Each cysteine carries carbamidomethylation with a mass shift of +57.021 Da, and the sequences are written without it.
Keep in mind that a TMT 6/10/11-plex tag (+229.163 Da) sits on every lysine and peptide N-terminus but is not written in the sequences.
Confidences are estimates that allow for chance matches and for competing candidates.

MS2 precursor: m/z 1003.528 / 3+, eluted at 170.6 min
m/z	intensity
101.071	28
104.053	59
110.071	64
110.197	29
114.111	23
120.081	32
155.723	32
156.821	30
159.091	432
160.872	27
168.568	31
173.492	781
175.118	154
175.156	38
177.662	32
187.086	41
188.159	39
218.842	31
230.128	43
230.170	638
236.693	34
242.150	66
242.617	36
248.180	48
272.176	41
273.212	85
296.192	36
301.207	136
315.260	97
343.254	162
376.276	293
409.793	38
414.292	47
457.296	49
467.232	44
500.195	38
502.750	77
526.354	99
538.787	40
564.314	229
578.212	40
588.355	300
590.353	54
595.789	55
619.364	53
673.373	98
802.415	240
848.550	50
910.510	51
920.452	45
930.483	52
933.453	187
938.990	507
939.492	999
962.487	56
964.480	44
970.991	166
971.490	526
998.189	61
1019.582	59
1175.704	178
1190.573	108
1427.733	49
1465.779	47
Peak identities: 376.276 [y(1) +K]; 1175.704 [y(6)]; 588.355 [y(6)^2]; 343.254 [b(1) +I]; 457.296 [b(3) +GG]; 673.373 [b(5) +SE]; 802.415 [b(6) +E]; 933.453 [b(7) +M]; 1190.573 [b(9) +AW]; 315.260 [a(1)]; 101.071 [immonium Q]; 104.053 [immonium M]; 159.091 [immonium W]; 230.170 [intact tag]
Proposed peptide: IGGSEEMAWLQICEPTEKDK (90%)
Modified residues: only the fixed ones; Chemical formula: C123[13C]12H217N28[15N]3O41S2; Monoisotopic mass: 3007.5603 Da; Explained intensity: 35%; Bond coverage: 8 of 19; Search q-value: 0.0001; Residues whose order the peaks leave open: S4-E5, A8-W9, L10-E14, P15-D19

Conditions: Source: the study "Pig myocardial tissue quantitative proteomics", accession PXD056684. The sample analysed here came from Sus scrofa domesticus. Sample conditions: strain: Large White; material: myocardial tissue. Proteins were subjected to digestion with trypsin. Instrument: Orbitrap Fusion, HCD.